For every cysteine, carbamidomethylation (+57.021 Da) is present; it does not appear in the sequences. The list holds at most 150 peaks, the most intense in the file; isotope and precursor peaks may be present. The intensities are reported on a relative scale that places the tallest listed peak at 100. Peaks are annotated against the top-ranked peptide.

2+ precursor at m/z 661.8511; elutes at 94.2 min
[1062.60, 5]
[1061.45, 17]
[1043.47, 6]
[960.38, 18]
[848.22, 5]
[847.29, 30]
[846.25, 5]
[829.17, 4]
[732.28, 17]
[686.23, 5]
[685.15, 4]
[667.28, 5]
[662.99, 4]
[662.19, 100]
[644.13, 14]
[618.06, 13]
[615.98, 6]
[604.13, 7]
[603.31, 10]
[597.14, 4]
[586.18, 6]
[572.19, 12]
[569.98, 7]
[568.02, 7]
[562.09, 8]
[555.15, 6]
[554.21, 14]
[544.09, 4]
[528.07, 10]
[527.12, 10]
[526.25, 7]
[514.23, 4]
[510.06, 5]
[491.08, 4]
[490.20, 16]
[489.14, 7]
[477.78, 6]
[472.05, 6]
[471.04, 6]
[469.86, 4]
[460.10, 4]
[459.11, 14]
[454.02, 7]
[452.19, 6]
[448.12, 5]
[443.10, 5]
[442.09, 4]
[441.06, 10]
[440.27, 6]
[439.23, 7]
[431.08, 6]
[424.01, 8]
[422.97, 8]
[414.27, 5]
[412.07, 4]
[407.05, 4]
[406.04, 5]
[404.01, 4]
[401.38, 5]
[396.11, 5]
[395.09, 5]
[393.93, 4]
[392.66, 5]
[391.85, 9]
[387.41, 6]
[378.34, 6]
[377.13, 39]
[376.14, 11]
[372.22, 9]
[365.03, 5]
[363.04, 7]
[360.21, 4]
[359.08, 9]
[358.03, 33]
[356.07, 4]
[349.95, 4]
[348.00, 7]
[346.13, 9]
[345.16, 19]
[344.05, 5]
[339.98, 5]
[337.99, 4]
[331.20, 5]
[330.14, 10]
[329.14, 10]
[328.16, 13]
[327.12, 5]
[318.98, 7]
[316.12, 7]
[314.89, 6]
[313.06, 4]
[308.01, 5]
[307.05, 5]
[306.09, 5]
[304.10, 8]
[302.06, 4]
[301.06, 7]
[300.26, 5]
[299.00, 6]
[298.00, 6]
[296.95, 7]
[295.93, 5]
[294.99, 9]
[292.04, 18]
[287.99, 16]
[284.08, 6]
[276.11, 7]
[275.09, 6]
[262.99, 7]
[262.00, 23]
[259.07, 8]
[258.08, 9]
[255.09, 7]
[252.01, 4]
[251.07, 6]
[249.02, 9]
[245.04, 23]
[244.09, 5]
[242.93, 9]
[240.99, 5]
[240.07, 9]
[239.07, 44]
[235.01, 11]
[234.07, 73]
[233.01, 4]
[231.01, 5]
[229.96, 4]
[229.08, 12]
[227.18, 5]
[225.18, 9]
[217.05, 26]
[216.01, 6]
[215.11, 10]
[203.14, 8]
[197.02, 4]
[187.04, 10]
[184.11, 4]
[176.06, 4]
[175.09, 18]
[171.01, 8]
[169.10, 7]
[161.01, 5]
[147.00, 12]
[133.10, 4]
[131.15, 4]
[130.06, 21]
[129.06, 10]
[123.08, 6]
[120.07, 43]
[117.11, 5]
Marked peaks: 147.00: y1, 276.11: y2, 377.13: y3, 490.20: y4, 603.31: y5, 732.28: y6, 847.29: y7, 960.38: y8, 1061.45: y9, 262.00: b2, 363.04: b3, 258.08: y2-H2O, 1043.47: y9-H2O, 245.04: b2-NH3, 459.11: b4-NH3, 234.07: a2, 448.12: a4, 120.07: immonium F, 460.10: b4-NH3 iso1, 491.08: y4 iso1, 848.22: y7 iso1, 1062.60: y9 iso1
Proposed peptides:
  NFTLDELITQ[Deamidated]K, probability 98%
Mods: deamidation on Q10; Chemical formula: C59H95N13O21; Matched intensity: 27%; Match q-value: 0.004; Protein: Uncharacterized protein ORF127 (ORF127, F1D1F0); Observed mass: 1321.688 Da; Residues whose order the peaks leave open: N1-F2

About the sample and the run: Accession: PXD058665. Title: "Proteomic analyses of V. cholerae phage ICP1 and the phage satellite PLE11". The study covers Vibrio cholerae O1 biovar El Tor str. N16961 and Vibrio phage ICP1_2006_E. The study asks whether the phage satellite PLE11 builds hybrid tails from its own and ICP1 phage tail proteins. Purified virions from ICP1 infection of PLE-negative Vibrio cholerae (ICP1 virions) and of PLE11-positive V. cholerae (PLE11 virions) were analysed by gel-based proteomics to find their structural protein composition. The sample: strain: ICP1_2006_Dha_E deltaCRISPR deltacas2-3; material: purified ICP1 virions; genotype: PLE-negative host; treatment: infection with ICP1_2006_Dha_E deltaCRISPR deltacas2-3 at MOI 2.5. Enzymatic digestion was performed using trypsin. MS2 spectra: HCD, acquired on Orbitrap Fusion Lumos. Fragment masses are of low resolution, good to about 0.5 m/z.